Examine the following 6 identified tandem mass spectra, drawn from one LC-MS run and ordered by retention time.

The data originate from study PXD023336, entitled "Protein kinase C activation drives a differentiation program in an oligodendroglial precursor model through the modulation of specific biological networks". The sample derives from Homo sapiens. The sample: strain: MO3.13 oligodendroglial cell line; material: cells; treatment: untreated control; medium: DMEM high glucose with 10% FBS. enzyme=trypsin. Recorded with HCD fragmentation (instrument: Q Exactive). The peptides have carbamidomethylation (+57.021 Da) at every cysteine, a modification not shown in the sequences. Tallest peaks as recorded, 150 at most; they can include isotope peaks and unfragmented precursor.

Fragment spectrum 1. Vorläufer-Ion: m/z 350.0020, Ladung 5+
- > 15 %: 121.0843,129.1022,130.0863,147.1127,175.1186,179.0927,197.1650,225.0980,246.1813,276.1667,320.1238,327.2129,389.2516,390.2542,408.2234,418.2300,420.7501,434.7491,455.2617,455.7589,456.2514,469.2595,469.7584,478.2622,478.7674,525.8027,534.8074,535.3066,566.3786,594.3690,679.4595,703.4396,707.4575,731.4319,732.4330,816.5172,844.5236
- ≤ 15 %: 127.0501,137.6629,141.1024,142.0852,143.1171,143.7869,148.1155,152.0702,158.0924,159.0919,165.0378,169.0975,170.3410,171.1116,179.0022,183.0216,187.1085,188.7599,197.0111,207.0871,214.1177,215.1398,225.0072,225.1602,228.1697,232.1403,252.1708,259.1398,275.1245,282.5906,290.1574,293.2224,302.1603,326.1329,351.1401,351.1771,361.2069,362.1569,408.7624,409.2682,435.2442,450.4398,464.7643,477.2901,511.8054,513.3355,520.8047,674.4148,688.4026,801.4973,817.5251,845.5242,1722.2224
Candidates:
- LGLRPGIHHSLFGDVK | 0.99
Error: -0.0 ppm; Matched intensity: 39%; Bonds covered: 9 of 15; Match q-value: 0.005; Source protein: Melanoma-associated antigen D2 (MAGED2, Q9UNF1); Protein positions: 398-413; Species: Homo sapiens; Observed mass: 1744.974 Da
Peak annotations: y1-H2O = 129.1022, y1-NH3 = 130.0863, a2 = 143.1171, y1 = 147.1127, y1 isotope = 148.1155, b2 = 171.1116, y2-H2O = 228.1697, y2 = 246.1813, int. FGD = 320.1238, int. GLR = 327.2129, y3 = 361.2069, int. HHS = 362.1569, y4 = 418.2300, b10-H2O++ = 525.8027, b10++ = 534.8074, b10++ isotope = 535.3066, a6 = 566.3786, b6 = 594.3690, a7 = 679.4595, b7 = 707.4575, a8 = 816.5172, a8 isotope = 817.5251, b8 = 844.5236, b8 isotope = 845.5242

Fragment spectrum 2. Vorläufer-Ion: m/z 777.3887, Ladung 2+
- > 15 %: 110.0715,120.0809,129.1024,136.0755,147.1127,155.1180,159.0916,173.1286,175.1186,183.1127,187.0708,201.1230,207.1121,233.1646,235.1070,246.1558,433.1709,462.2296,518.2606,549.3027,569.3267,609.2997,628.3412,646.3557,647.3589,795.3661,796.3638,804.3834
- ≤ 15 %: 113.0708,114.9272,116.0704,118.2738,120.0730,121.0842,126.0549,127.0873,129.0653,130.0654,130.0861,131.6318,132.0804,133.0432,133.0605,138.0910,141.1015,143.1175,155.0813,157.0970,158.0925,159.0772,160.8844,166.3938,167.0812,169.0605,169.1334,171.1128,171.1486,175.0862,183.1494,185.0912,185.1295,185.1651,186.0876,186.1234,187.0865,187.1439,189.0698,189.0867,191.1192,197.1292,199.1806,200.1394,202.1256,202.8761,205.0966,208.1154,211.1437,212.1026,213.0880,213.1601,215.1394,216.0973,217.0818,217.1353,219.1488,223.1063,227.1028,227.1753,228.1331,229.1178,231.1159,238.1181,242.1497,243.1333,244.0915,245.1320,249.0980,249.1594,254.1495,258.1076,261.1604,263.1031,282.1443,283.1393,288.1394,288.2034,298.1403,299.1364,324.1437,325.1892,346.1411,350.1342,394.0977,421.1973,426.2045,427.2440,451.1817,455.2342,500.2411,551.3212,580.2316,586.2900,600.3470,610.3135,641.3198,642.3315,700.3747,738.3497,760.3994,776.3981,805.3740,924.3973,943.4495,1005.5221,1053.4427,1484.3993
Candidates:
- SFDTVIMNPPFGTK | 0.99
Error: +2.1 ppm; Matched intensity: 28%; Bonds covered: 7 of 13; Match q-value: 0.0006; Source protein: rRNA N(6)-adenosine-methyltransferase METTL5 (METTL5, Q9NRN9); Protein positions: 119-132; Species: Homo sapiens; Observed mass: 1552.763 Da
Peak annotations: imm F = 120.0809, imm F isotope = 121.0842, y1-H2O = 129.1024, y1-NH3 = 130.0861, y1 = 147.1127, a2 = 207.1121, a2 isotope = 208.1154, b2 = 235.1070, b3 = 350.1342, b4-H2O = 433.1709, b4 = 451.1817, y5 = 549.3027, y6-H2O = 628.3412, y6 = 646.3557, y6 isotope = 647.3589, y7 = 760.3994
Looks chimeric with: AFVHWYVGEGMEEGEFSEAR (3+, m/z 777.34): y1 = 175.1186, y2 = 246.1558, y4 = 462.2296, y5 = 609.2997, b5 = 641.3198, y7 = 795.3661, b6 = 804.3834, y9 = 1053.4427

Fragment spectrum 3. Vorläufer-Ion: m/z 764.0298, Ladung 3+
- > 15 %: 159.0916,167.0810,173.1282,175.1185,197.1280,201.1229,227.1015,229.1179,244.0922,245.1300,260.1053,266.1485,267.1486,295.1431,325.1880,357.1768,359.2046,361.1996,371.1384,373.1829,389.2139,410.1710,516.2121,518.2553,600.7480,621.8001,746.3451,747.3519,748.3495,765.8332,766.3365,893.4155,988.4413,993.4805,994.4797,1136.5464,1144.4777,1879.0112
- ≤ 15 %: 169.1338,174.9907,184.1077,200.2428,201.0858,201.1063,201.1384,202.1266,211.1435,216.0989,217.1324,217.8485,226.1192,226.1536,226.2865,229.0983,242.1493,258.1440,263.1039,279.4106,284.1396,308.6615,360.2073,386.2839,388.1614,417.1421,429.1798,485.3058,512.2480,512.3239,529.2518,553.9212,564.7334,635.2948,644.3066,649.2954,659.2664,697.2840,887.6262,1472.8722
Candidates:
- FFDLQMQMLDKFPMEGGQK | 0.90
Error: +1.9 ppm; Matched intensity: 34%; Bonds covered: 8 of 18; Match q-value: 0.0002; Source protein: SH3 and PX domain-containing protein 2B (SH3PXD2B, A1X283); Protein positions: 48-66; Species: Homo sapiens; Observed mass: 2289.068 Da
Peak annotations: int. EGG = 244.0922, y2-NH3 = 258.1440, a2 = 267.1486, b2 = 295.1431, int. DLQ = 357.1768, int. QMQ = 388.1614, y4 = 389.2139, b3 = 410.1710, y5 = 518.2553, y6 = 649.2954, y7 = 746.3451, y7 isotope = 747.3519, y7 2nd isotope = 748.3495, y8 = 893.4155, y10 = 1136.5464

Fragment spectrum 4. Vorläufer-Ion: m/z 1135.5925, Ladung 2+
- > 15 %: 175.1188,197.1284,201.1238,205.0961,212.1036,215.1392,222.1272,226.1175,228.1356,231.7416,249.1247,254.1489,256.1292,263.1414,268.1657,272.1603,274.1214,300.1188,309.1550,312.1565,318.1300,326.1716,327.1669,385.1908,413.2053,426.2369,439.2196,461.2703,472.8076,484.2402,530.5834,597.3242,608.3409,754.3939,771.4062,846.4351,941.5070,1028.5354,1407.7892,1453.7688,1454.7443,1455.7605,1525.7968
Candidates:
- LTESLAMAPASAVSGLYFSNLK | 0.90
Error: +1.8 ppm; Matched intensity: 59%; Bonds covered: 7 of 21; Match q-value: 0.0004; Source protein: Methionine synthase (MTR, Q99707); Protein positions: 1203-1224; Species: Homo sapiens; Observed mass: 2269.170 Da
Peak annotations: b2-H2O = 197.1284, b2 = 215.1392, int. SLA-H2O = 254.1489, int. PAS = 256.1292, int. SLA = 272.1603, int. AMA = 274.1214, int. TES-H2O = 300.1188, int. TES = 318.1300, b3-H2O = 326.1716, int. APAS = 327.1669, b4-H2O = 413.2053, int. PASAV = 426.2369, y4 = 461.2703, b6-H2O = 597.3242, y5 = 608.3409, y15-NH3++ = 754.3939, y6 = 771.4062, y8 = 941.5070, y9 = 1028.5354, y14 = 1453.7688

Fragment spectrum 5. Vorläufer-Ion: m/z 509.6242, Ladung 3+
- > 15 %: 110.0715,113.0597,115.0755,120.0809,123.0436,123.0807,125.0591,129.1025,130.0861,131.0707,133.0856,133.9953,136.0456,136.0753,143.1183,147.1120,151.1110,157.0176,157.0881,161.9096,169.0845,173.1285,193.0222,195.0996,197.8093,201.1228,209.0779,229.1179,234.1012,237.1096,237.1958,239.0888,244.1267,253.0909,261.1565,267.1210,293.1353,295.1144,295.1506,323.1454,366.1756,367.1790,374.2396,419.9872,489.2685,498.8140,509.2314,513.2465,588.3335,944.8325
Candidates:
- DHIFLLSLVDLNK | 0.99
Error: +0.2 ppm; Matched intensity: 39%; Bonds covered: 8 of 12; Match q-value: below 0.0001; Source protein: Semaphorin-3D (SEMA3D, O95025); Protein positions: 88-100; Species: Homo sapiens; Observed mass: 1525.851 Da
Peak annotations: imm H = 110.0715, imm F = 120.0809, y1-H2O = 129.1025, y1-NH3 = 130.0861, y1 = 147.1120, y2-NH3 = 244.1267, b2 = 253.0909, y2 = 261.1565, b3 = 366.1756, b3 isotope = 367.1790, y3 = 374.2396, y4 = 489.2685, y9-H2O++ = 498.8140, b4 = 513.2465, y5 = 588.3335

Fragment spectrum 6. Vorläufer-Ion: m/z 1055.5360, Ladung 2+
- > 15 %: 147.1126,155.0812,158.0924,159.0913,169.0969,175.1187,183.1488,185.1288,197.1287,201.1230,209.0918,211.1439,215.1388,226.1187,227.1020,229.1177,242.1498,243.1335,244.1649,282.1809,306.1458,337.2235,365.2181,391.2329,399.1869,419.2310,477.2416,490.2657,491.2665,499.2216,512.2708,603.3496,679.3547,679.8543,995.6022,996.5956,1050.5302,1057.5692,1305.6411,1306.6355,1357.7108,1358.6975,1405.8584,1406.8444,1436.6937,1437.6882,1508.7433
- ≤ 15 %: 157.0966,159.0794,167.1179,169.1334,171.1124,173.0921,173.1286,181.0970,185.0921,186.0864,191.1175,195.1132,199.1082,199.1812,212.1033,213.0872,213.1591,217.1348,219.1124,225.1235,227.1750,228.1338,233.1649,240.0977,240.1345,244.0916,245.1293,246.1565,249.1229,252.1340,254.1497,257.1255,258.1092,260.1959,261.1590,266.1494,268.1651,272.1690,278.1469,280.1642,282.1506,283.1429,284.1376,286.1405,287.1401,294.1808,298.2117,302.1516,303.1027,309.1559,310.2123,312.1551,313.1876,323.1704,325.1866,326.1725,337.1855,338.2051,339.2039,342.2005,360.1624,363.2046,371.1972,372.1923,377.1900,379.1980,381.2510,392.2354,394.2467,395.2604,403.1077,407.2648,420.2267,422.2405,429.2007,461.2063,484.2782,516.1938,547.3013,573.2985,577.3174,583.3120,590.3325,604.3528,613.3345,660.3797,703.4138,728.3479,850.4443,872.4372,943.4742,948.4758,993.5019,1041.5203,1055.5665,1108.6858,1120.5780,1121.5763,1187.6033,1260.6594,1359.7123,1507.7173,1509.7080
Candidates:
- (pyro)-QPPLALAMGQATQCLGLMAR | 0.99
Error: +2.0 ppm; Matched intensity: 20%; Bonds covered: 11 of 19; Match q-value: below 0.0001; Source protein: Ran-binding protein 9 (RANBP9, Q96S59); Protein positions: 694-713; Species: Homo sapiens; Observed mass: 2109.057 Da
Peak annotations: y1-NH3 = 158.0924, y1 = 175.1187, a2 = 181.0970, b2 = 209.0918, y2 = 246.1565, a3 = 278.1469, b3 = 306.1458, a4 = 391.2329, a4 isotope = 392.2354, b4 = 419.2310, b5 = 490.2657, b5 isotope = 491.2665, y5 = 547.3013, b6 = 603.3496, b6 isotope = 604.3528, y6 = 660.3797, y8 = 948.4758, y12 = 1305.6411, y12 isotope = 1306.6355, y14 = 1507.7173